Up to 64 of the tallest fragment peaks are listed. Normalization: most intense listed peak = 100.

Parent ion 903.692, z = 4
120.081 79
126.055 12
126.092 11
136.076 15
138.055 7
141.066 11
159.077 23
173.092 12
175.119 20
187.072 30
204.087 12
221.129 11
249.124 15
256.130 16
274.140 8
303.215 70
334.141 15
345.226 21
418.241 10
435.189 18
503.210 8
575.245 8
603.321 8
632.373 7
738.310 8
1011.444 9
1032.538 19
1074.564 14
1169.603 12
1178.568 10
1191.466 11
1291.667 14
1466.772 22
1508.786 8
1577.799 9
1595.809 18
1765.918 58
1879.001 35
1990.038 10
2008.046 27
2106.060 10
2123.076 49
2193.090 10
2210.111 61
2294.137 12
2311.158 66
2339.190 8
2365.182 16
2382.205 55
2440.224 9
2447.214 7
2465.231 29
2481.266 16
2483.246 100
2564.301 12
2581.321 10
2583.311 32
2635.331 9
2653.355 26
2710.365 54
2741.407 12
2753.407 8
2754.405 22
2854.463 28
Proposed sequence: unassigned

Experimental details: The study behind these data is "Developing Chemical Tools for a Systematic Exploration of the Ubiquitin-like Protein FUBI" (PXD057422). The sample was obtained from Homo sapiens. The protein sample was treated with trypsin for digestion. Measured on Orbitrap Exploris 480. The peak lists were processed by MaxQuant, which moves fragments of known charge to their 1+ m/z.